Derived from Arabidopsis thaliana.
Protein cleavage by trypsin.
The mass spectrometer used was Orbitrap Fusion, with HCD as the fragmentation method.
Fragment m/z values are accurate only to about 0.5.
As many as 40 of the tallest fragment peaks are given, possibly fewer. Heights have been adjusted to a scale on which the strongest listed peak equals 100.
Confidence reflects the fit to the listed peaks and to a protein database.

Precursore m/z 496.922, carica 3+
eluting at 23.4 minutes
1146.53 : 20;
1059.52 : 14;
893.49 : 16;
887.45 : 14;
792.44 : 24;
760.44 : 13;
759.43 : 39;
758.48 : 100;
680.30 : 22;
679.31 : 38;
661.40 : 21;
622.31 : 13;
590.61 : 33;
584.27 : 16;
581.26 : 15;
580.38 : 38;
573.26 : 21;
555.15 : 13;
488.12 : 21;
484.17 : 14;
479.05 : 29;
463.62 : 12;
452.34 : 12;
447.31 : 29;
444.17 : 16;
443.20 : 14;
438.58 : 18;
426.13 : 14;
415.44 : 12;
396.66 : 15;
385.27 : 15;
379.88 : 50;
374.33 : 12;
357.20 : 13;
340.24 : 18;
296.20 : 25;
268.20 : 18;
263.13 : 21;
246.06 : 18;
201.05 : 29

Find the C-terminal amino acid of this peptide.
Lysine, symbol K.

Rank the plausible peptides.
SASPSTAEPASEVKK
Probability: 99%

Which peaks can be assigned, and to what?
246.06: b3
357.20: b8-18(2+) or y3-17
374.33: y3
379.88: y7(2+)
444.17: y8(2+)
584.27: b7-18
590.61: y5
622.31: y12(2+)
661.40: y6
758.48: y7
759.43: y7 iso1
887.45: y8
1059.52: y10
1146.53: y11

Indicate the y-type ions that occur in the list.
y3, y5, y6, y7, y8, y10, y11 and y12.

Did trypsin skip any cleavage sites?
1 left uncut: after K14.

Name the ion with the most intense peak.
That's y7 at m/z 758.48, in other words the last 7 residues (PASEVKK), charge 1+.